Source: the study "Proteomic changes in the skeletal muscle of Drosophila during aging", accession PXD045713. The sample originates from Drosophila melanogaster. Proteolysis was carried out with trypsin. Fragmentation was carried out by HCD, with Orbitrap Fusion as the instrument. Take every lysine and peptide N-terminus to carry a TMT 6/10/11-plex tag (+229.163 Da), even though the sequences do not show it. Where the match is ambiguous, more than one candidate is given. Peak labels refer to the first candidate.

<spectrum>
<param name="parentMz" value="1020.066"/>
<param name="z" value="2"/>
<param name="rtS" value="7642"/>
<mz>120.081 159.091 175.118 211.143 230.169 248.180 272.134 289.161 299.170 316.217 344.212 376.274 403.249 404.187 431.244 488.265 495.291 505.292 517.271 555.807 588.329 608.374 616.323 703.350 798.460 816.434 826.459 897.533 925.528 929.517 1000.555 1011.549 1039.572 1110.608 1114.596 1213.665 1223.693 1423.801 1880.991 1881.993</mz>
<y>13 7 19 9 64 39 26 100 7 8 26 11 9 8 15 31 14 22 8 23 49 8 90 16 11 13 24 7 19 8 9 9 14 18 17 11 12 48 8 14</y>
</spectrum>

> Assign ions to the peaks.
175.118 = y1 +R, 289.161 = y2 +N, 404.187 = y3 +D, 517.271 = y4 +L, 703.350 = y5 +W, 816.434 = y6 +I, 929.517 = y7 +I, 1000.555 = y8 +A, 1114.596 = y9 +N, 1213.665 = y10 +V, 1423.801 = y12 +PL, 344.212 = b1 +N, 431.244 = b2 +S, 488.265 = b3 +G, 616.323 = b4 +Q, 826.459 = b6 +PL, 925.528 = b7 +V, 1039.572 = b8 +N, 1110.608 = b9 +A, 1223.693 = b10 +I, 272.134 = y2-NH3, 316.217 = a1, 403.249 = a2, 588.329 = a4, 798.460 = a6, 897.533 = a7, 1011.549 = parent-NH3 2+, 211.143 = int(PL), 299.170 = int(NAI), 495.291 = int(PLVNA), 608.374 = int(PLVNAI), 159.091 = W immonium, 230.169 = tag ion

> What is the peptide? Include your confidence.
1) NSGQPLVNAIIWLDNR [confident, 99%]

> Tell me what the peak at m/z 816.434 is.
The ion y6 gives the peak at m/z 816.434; it corresponds to the last 6 residues (IWLDNR), charge 1+.